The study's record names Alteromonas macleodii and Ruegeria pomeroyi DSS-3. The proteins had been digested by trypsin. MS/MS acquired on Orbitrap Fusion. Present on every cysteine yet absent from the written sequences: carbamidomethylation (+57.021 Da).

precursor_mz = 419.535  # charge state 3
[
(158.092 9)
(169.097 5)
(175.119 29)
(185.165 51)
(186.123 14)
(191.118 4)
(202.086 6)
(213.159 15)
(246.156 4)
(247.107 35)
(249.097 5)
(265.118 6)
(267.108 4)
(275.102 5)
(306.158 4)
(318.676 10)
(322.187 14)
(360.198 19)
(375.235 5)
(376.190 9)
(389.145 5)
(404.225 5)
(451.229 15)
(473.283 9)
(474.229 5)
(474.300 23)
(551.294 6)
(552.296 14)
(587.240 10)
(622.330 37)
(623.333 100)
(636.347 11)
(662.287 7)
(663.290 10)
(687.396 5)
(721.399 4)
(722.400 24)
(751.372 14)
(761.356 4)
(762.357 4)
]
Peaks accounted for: 158.092 = y1-NH3, 175.119 = y1, 265.118 = a2, 275.102 = b2-H2O, 318.676 = y5^2+, 322.187 = y2, 376.190 = y6^2+, 389.145 = b3-H2O, 451.229 = y3, 474.229 = y8-NH3^2+, 636.347 = y5, 751.372 = y6
Suggested sequence: EYNVDGKEFR
Certainty: confident, 99%
Molecular formula: C55H81N15O19
Calculated mass: 1255.5833 Da
Intensity explained: 23%
Cleavages seen: 5 of 9
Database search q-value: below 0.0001
Protein: inorganic diphosphatase (ppaC, Q5LNQ6)
Taxon: Ruegeria pomeroyi
Precursor neutral mass: 1255.583 Da
Residues the ladder does not order: E1-V4, G6-K7